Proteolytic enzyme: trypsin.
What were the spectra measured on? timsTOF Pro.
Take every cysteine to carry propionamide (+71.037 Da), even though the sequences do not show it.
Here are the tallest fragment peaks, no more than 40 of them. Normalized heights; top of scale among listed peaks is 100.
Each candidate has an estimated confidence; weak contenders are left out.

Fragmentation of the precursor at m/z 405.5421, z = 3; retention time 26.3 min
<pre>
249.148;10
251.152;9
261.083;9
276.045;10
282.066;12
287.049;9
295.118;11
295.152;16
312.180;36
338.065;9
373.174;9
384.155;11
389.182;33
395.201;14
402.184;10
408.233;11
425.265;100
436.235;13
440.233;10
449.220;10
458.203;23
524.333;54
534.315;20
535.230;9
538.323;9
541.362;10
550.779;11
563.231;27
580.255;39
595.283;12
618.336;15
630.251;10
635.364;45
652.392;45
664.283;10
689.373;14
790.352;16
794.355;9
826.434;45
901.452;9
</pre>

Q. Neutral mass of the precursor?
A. With 1.00728 as the proton mass, (m/z − 1.00728) × 3 = 1213.604 Da.

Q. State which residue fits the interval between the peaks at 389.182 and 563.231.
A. The gap comes to 174.049. The residue that fits is cysteine (C) with propionamide, residue mass 174.046.

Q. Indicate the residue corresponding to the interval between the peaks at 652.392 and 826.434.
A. A difference of 174.042 is observed; it matches cysteine (C) with propionamide, residue mass 174.046.

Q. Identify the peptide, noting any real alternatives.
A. PQYCQVIHR (very high)

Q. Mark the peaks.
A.
- 312.18: y2+
- 425.27: y3+
- 524.33: y4+
- 652.39: y5+
- 826.43: y6+
- 389.18: b3+
- 563.23: b4+
- 790.35: b6+
- 295.15: y2-NH3+
- 408.23: y3-NH3+
- 635.36: y5-NH3+
- 550.78: y8-NH3++
- 251.15: IH internal
- 402.18: CQV internal

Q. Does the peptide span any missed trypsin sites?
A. Missed sites: 0.

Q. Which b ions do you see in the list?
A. b3, b4 and b6.

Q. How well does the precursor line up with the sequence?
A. Taking 405.5415 as the calculated m/z, the error equals +1.5 ppm.

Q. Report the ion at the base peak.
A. The signal at m/z 425.265 corresponds to y3+, namely the last 3 residues (IHR), charge 1+.